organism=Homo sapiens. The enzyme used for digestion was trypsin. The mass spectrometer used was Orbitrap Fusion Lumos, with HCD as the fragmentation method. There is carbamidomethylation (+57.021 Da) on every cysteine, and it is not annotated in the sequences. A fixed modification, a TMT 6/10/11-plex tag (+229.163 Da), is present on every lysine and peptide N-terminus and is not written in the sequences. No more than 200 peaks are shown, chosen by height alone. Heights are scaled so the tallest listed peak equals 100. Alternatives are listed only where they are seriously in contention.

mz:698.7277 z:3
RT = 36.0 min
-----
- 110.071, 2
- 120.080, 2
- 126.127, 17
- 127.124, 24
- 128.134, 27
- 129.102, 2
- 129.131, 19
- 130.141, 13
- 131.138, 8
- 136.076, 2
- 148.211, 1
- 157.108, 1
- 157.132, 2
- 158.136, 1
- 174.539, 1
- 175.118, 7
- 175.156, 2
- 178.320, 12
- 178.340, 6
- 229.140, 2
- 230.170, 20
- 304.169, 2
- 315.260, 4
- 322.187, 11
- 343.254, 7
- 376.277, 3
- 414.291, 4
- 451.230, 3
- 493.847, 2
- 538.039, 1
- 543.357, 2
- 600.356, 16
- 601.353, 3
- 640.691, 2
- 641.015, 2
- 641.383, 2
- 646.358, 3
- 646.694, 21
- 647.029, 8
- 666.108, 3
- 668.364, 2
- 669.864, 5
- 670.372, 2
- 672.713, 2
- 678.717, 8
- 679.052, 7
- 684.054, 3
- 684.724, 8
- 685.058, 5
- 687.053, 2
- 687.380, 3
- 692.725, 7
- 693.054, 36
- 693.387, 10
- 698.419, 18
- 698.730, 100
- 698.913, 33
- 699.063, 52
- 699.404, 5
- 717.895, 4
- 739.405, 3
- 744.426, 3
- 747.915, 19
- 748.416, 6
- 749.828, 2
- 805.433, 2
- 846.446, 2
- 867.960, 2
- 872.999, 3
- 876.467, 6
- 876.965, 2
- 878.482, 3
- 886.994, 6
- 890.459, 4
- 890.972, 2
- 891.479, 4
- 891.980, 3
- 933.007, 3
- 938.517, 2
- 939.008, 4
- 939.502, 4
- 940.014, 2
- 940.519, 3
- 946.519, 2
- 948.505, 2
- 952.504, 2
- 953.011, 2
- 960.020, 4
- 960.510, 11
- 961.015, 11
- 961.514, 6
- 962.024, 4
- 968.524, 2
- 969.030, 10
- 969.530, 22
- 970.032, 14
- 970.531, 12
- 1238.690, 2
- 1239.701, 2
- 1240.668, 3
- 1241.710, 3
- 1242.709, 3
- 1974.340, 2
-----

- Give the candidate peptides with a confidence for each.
  LAADVGKSGTEREFR (prob. 99%)

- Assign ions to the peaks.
  imm(F) = 120.080, reporter = 126.127, reporter = 127.124, reporter = 128.134, reporter = 129.131, reporter = 130.141, reporter = 131.138, y(1)-H2O = 157.108, y(1) = 175.118, tag ion = 230.170, y(4)^2 = 304.169, a(1) = 315.260, y(2) = 322.187, b(1) = 343.254, b(2) = 414.291, y(3) = 451.230, b(4) = 600.356, y(9)^2 = 669.864, y(9)^2 M+1 = 670.372, precursor-H2O^3 = 692.725, precursor-NH3^3 = 693.054, precursor-NH3^3 M+1 = 693.387, precursor^3 = 698.730, precursor^3 M+1 = 699.063, precursor^3 M+2 = 699.404, y(11)-NH3^2 = 739.405, b(11)^2 = 744.426, y(11)^2 = 747.915, y(11)^2 M+1 = 748.416, y(12)^2 = 805.433, y(14)-NH3^2 = 867.960, y(14)^2 = 876.467, y(14)^2 M+1 = 876.965, b(13)-NH3^2 = 878.482, b(13)^2 = 886.994

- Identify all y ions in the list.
  y1, y2, y3, y4, y9, y11, y12 and y14.

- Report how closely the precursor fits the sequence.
  The mass error is -1.1 ppm, as the calculated m/z is 698.7284.